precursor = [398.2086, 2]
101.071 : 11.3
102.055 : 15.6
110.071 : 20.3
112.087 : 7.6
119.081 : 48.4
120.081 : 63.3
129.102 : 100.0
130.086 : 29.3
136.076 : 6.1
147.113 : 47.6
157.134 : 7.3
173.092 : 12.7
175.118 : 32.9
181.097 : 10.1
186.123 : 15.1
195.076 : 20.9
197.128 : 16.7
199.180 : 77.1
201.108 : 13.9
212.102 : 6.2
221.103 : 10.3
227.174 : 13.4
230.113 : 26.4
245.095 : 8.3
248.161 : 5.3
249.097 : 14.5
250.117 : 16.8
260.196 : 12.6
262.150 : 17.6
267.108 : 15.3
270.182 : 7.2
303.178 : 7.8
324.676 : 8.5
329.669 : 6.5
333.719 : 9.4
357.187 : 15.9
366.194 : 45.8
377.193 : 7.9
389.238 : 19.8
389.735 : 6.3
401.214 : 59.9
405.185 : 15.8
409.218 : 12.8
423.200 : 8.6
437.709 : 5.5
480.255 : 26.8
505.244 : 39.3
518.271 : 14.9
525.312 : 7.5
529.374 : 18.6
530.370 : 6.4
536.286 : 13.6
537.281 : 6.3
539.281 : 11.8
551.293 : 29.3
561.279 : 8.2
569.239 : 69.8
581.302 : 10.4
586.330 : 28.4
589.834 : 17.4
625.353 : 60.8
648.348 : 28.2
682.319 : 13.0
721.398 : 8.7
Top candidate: LISGMM[Oxidation]K [50%]; alternatively LISGM[Oxidation]MK [45%]
These differ only in where the modification sits.
Precursor neutral mass: 794.403 Da
Interpreted peaks, assuming the first:
101.071 : 11.3 ?
102.055 : 15.6 ?
110.071 : 20.3 ?
112.087 : 7.6 ?
119.081 : 48.4 ?
120.081 : 63.3 ?
129.102 : 100.0 y1-H2O
130.086 : 29.3 y1-NH3
136.076 : 6.1 ?
147.113 : 47.6 y1
157.134 : 7.3 ?
173.092 : 12.7 ?
175.118 : 32.9 ?
181.097 : 10.1 ?
186.123 : 15.1 ?
195.076 : 20.9 ?
197.128 : 16.7 ?
199.180 : 77.1 a2
201.108 : 13.9 ?
212.102 : 6.2 ?
221.103 : 10.3 ?
227.174 : 13.4 b2
230.113 : 26.4 ?
245.095 : 8.3 ?
248.161 : 5.3 ?
249.097 : 14.5 ?
250.117 : 16.8 ?
260.196 : 12.6 ?
262.150 : 17.6 ?
267.108 : 15.3 ?
270.182 : 7.2 ?
303.178 : 7.8 ?
324.676 : 8.5 ?
329.669 : 6.5 ?
333.719 : 9.4 ?
357.187 : 15.9 ?
366.194 : 45.8 ?
377.193 : 7.9 ?
389.238 : 19.8 ?
389.735 : 6.3 ?
401.214 : 59.9 ?
405.185 : 15.8 ?
409.218 : 12.8 ?
423.200 : 8.6 ?
437.709 : 5.5 ?
480.255 : 26.8 ?
505.244 : 39.3 y5-CH4SO
518.271 : 14.9 ?
525.312 : 7.5 ?
529.374 : 18.6 ?
530.370 : 6.4 ?
536.286 : 13.6 ?
537.281 : 6.3 ?
539.281 : 11.8 ?
551.293 : 29.3 ?
561.279 : 8.2 ?
569.239 : 69.8 y5
581.302 : 10.4 ?
586.330 : 28.4 ?
589.834 : 17.4 ?
625.353 : 60.8 ?
648.348 : 28.2 ?
682.319 : 13.0 y6
721.398 : 8.7 ?
Probably co-isolated: M[Oxidation]PAAFSR/2 at m/z 398.19, with y1 175.12, b2 245.10, y2 262.15, y3 409.22, y4 480.26, y5 551.29, y6 648.35

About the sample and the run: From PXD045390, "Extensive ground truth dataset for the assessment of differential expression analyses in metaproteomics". Proteolysis: trypsin. The fragmentation method was HCD, and the measurements were made on Orbitrap Exploris 480.